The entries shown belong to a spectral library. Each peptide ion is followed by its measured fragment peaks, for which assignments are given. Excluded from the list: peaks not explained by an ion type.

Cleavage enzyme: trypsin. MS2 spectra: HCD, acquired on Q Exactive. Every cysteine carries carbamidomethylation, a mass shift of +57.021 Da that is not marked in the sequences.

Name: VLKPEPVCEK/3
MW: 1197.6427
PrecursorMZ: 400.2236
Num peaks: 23
84.045 8 immonium E-H2O
84.082 42 immonium K-NH3
86.097 49 immonium L/I
101.108 3 immonium K
102.056 5 immonium E
129.103 100 y1-H2O
130.087 13 y1-NH3
133.043 4 immonium C(cam)
147.113 20 y1
185.165 16 a2
211.145 10 b4-NH3²⁺
213.160 3 b2
258.145 6 y2-H2O
276.156 3 y2
316.658 3 y5²⁺
357.160 4 internal PVC
436.187 19 y3
486.204 4 internal EPVC
493.754 3 y8²⁺
535.255 5 y4
632.308 29 y5
743.340 4 y6-H2O
858.403 15 y7
Match confidence: firm

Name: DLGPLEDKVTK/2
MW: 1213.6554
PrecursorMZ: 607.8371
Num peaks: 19
84.045 26 immonium E-H2O
84.082 83 immonium K-NH3
86.097 87 immonium L/I
102.056 12 immonium E
129.103 100 y1-H2O
130.087 23 y1-NH3
147.113 39 y1
201.124 88 a2
229.119 26 b2
248.160 14 y2
465.269 17 y8²⁺
475.324 11 y4
493.780 18 y9²⁺
590.349 7 y5
701.384 9 y6-H2O
719.395 25 y6
832.478 17 y7
929.532 7 y8
986.547 13 y9
Match confidence: firm